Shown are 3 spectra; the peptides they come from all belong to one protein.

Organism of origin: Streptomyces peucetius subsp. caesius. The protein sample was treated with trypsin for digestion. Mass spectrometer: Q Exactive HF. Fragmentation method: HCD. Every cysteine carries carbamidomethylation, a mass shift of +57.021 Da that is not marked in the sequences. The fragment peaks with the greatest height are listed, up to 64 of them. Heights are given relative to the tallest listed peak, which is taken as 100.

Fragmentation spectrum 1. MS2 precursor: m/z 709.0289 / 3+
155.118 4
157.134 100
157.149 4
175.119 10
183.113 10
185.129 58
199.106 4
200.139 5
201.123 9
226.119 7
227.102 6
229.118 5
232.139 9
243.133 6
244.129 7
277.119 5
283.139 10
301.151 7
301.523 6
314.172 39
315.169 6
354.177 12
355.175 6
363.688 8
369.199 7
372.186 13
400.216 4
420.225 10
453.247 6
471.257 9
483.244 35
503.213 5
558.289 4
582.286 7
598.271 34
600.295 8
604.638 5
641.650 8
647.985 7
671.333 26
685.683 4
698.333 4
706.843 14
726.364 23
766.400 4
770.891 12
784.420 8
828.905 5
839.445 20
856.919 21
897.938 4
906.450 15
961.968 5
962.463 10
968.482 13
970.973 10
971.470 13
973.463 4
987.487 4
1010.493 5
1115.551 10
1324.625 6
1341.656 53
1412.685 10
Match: AIEVGDKAPEFELKDNHGR
Assignment confidence: 0.99
Ions assigned:
* 157.134 = a2
* 175.119 = y1
* 185.129 = b2
* 199.106 = internal PE-CO
* 200.139 = internal KA
* 201.123 = internal EV-CO
* 227.102 = internal PE
* 229.118 = internal EV
* 232.139 = y2
* 243.133 = internal IE
* 244.129 = internal DK
* 277.119 = internal EF
* 301.151 = internal GDK
* 314.172 = b3
* 355.175 = y6-NH3++
* 363.688 = y6++
* 369.199 = y3
* 372.186 = internal GDKA
* 400.216 = internal VGDK
* 420.225 = y7++
* 471.257 = internal LKDN
* 483.244 = y4
* 503.213 = internal PEFE
* 558.289 = y9++
* 598.271 = y5
* 604.638 = y16+++
* 671.333 = y11++
* 698.333 = y12-NH3++
* 706.843 = y12++
* 726.364 = y6
* 766.400 = b8-H2O
* 770.891 = y13++
* 784.420 = b8
* 839.445 = y7
* 856.919 = y15++
* 897.938 = y16-NH3++
* 906.450 = y16++
* 961.968 = y17-H2O++
* 962.463 = y17-NH3++
* 968.482 = y8
* 970.973 = y17++
* 971.470 = y17++ 13C
* 1115.551 = y9
* 1324.625 = y11-NH3
* 1341.656 = y11
* 1412.685 = y12

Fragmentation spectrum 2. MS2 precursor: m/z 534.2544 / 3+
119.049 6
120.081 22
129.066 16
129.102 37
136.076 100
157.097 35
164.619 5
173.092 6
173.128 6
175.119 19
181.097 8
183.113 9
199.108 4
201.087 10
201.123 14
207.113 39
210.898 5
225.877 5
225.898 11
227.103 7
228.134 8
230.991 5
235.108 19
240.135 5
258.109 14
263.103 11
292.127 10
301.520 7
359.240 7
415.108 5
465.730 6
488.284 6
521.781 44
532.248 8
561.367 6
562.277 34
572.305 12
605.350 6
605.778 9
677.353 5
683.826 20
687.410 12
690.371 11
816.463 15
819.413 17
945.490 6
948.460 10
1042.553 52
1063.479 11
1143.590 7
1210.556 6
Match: AYGVFDEEKGCAVR
Assignment confidence: 0.99
Ions assigned:
* 120.081 = imm F
* 136.076 = imm Y
* 175.119 = y1
* 207.113 = a2
* 235.108 = b2
* 263.103 = internal FD
* 292.127 = b3
* 465.730 = y8-H2O++
* 532.248 = y9++
* 562.277 = y5
* 605.778 = y10++
* 683.826 = y12++
* 690.371 = y6
* 819.413 = y7
* 948.460 = y8
* 1063.479 = y9
* 1210.556 = y10
Likely interfering peptide: VGAEVTPEEAKELAR, charge 3, m/z 533.62; its peaks: b2 157.097, b3 228.134, y3 359.240, y4 488.284, y6 687.410, y7 816.463, y9 1042.553

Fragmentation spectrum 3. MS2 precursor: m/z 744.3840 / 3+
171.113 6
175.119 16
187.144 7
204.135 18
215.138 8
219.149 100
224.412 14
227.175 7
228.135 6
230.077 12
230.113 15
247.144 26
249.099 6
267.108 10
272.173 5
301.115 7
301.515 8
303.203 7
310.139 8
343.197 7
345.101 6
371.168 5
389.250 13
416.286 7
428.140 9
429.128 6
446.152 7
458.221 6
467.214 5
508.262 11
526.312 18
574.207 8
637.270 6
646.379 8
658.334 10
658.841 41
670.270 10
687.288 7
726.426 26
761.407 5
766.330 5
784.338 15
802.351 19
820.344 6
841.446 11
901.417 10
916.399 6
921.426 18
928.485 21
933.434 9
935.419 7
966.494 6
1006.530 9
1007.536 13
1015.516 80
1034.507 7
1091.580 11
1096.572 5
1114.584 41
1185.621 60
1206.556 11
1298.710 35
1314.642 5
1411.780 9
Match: FVNDDTQLLAVSSDSIHTLR
Assignment confidence: 0.99
Ions assigned:
* 171.113 = internal AV
* 175.119 = y1
* 187.144 = internal TL-CO
* 215.138 = internal TL
* 219.149 = a2
* 227.175 = internal LL
* 230.077 = internal ND
* 230.113 = internal TQ
* 247.144 = b2
* 343.197 = internal TQL
* 345.101 = internal NDD
* 389.250 = y3
* 446.152 = internal NDDT
* 458.221 = internal DTQL
* 508.262 = y9++
* 526.312 = y4
* 726.426 = y6
* 820.344 = b7
* 841.446 = y7
* 916.399 = b8-NH3
* 928.485 = y8
* 933.434 = b8
* 1015.516 = y9
* 1096.572 = y10-H2O
* 1114.584 = y10
* 1185.621 = y11
* 1298.710 = y12
* 1411.780 = y13

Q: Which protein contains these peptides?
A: Peroxiredoxin (OGH68_10705, A0ABY6I4K8).

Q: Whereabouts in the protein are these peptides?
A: AIEVGDKAPEFELKDNHGR (2-20), FVNDDTQLLAVSSDSIHTLR (60-79), AYGVFDEEKGCAVR (104-117).

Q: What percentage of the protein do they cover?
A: 53 of 152 residues; coverage 35%.